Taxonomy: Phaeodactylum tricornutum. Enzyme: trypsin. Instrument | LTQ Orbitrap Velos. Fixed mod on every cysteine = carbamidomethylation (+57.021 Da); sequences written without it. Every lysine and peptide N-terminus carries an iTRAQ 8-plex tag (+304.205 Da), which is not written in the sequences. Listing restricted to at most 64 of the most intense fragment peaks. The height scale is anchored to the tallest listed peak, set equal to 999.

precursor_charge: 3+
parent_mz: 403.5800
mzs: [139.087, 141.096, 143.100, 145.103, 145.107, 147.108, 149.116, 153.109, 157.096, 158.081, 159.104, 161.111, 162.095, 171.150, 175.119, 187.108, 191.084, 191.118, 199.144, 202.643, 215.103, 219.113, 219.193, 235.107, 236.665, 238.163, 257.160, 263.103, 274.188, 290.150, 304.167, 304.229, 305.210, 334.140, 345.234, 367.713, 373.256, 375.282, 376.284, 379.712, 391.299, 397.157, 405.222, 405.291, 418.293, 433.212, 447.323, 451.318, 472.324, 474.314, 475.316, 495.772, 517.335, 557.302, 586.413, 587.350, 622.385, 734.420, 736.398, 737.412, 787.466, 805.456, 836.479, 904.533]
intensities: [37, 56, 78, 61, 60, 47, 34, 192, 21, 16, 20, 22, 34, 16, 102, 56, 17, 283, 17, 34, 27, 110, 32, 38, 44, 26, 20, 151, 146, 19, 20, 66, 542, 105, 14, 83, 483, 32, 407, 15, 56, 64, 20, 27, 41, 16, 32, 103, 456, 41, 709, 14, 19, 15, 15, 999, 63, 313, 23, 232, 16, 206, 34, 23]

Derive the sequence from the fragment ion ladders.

Converting the precursor at m/z 403.5800 (3+) to neutral mass gives 1207.718 Da.

y series, C-terminal residue first, counted from water plus a proton (19.018):
y1 175.119: +156.101 = R
y2 274.188: +99.069 = V
y3 373.256: +99.068 = V
y4 472.324: +99.068 = V
y5 587.350: +115.026 = D
y6 734.420: +147.070 = F
y7 805.456: +71.036 = A
Step from the last y ion to MH+: 403.27 = V with the terminal +304.21

b series, read from the N-terminus, beginning at a proton (1.007):
b2 475.316: +474.309 = tentatively A + V, or G + L/I, after taking off the terminal +304.21, order unknown
b3 622.385: +147.069 = F
b4 737.412: +115.027 = D
b5 836.479: +99.067 = V
The gap from the last b ion to the whole peptide (MH+, less water) is 354.24, which corresponds to a stretch of undetermined residues

The matched peptide reads VAFDVVVR and has a calculated mass of 1207.723 Da.

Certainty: secure
Assigned peaks: 171.15 [int. VV-CO], 175.12 [y1], 187.11 [int. DV-CO], 191.12 [int. AF-CO], 199.14 [int. VV], 215.10 [int. DV], 219.11 [int. AF], 235.11 [int. FD-CO], 236.67 [y4 2+], 257.16 [y2-NH3], 263.10 [int. FD], 274.19 [y2], 305.21 [intact tag], 334.14 [int. AFD], 367.71 [y6 2+], 373.26 [y3], 376.28 [a1], 447.32 [a2], 472.32 [y4], 475.32 [b2], 587.35 [y5], 622.39 [b3], 734.42 [y6], 737.41 [b4], 805.46 [y7], 836.48 [b5]